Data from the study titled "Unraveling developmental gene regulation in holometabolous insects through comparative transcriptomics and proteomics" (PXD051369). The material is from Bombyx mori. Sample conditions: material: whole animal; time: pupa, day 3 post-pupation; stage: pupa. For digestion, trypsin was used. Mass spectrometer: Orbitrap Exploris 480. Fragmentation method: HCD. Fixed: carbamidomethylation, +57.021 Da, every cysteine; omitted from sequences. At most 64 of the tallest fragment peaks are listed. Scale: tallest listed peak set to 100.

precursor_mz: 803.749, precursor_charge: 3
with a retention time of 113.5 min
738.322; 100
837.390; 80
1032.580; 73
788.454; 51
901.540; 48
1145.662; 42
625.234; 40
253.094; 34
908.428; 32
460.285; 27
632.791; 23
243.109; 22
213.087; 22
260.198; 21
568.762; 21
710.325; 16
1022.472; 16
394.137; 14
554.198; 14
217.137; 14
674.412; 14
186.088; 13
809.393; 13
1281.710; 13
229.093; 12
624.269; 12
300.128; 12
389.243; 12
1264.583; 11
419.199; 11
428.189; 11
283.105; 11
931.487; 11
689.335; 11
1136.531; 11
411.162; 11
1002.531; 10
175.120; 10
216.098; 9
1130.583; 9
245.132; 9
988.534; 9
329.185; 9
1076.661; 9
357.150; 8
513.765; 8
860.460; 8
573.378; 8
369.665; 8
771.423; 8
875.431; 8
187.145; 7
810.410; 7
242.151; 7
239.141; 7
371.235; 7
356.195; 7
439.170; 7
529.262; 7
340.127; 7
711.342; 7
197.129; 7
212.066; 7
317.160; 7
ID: HDWDALVANNQLMINTIAELK (confidence 99%)
PTMs: none | Species: Bombyx mori | Residues whose order the peaks leave open: H1-D2, T16-A18, L20-K21
Peak assignments:
738.322; 100 "b6"
837.390; 80 "b7"
1032.580; 73 "y9"
788.454; 51 "y7"
901.540; 48 "y8"
1145.662; 42 "y10"
625.234; 40 "b5"
253.094; 34 "b2"
908.428; 32 "b8"
460.285; 27 "n/a"
632.791; 23 "b11++"
243.109; 22 "int. NQ"
213.087; 22 "n/a"
260.198; 21 "y2"
568.762; 21 "b10++"
710.325; 16 "a6"
1022.472; 16 "b9"
394.137; 14 "n/a"
554.198; 14 "b4"
217.137; 14 "int. LM-CO"
674.412; 14 "y6"
186.088; 13 "int. AN"
809.393; 13 "a7"
1281.710; 13 "n/a"
229.093; 12 "int. NN"
624.269; 12 "n/a"
300.128; 12 "n/a"
389.243; 12 "y3"
1264.583; 11 "b11"
419.199; 11 "b7++"
428.189; 11 "int. ANNQ"
283.105; 11 "n/a"
931.487; 11 "n/a"
689.335; 11 "b12++"
1136.531; 11 "n/a"
411.162; 11 "n/a"
1002.531; 10 "n/a"
175.120; 10 "n/a"
216.098; 9 "int. NT"
1130.583; 9 "n/a"
245.132; 9 "int. LM"
988.534; 9 "n/a"
329.185; 9 "int. INT"
1076.661; 9 "n/a"
357.150; 8 "int. NNQ"
513.765; 8 "n/a"
860.460; 8 "n/a"
573.378; 8 "n/a"
369.665; 8 "b6++"
771.423; 8 "y7-NH3"
875.431; 8 "n/a"
187.145; 7 "n/a"
810.410; 7 "n/a"
242.151; 7 "int. QL"
239.141; 7 "n/a"
371.235; 7 "y3-H2O"
356.195; 7 "int. NQL"
439.170; 7 "b3"
529.262; 7 "n/a"
340.127; 7 "n/a"
711.342; 7 "n/a"
197.129; 7 "n/a"
212.066; 7 "n/a"
317.160; 7 "n/a"